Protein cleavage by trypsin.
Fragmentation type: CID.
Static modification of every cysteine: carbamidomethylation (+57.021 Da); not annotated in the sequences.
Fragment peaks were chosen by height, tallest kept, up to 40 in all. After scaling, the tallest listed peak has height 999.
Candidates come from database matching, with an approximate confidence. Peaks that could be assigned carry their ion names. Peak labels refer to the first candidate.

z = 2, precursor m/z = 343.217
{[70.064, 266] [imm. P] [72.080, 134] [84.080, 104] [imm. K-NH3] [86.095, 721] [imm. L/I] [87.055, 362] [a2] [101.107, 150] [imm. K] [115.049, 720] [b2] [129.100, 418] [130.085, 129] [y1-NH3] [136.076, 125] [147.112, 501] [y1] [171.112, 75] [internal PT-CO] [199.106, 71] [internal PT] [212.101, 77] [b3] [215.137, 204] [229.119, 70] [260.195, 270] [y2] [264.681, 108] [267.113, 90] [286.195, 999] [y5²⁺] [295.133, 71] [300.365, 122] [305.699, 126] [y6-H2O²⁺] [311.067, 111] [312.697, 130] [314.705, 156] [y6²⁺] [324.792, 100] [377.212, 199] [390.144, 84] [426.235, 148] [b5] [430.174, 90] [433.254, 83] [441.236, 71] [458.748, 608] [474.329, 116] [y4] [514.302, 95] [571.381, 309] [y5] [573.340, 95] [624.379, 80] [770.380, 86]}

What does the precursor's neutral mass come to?
Using (m/z − 1.00728) × 2, the mass is 684.419 Da.

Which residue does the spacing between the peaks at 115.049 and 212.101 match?
Delta = 97.052; match: proline (P) (residue mass 97.053).

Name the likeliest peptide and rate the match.
GGPTILK 0.99

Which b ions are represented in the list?
b2, b3 and b5.

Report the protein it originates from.
Molybdate transport protein (HFX_1982, I3R615), residues 244 to 250; the same sequence is also encoded elsewhere (other genes: 1).

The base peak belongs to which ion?
The peak at m/z 286.195 is the ion y5²⁺, which here means the last 5 residues (PTILK), charge 2+.

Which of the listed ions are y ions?
y1, y2, y4, y5 and y6.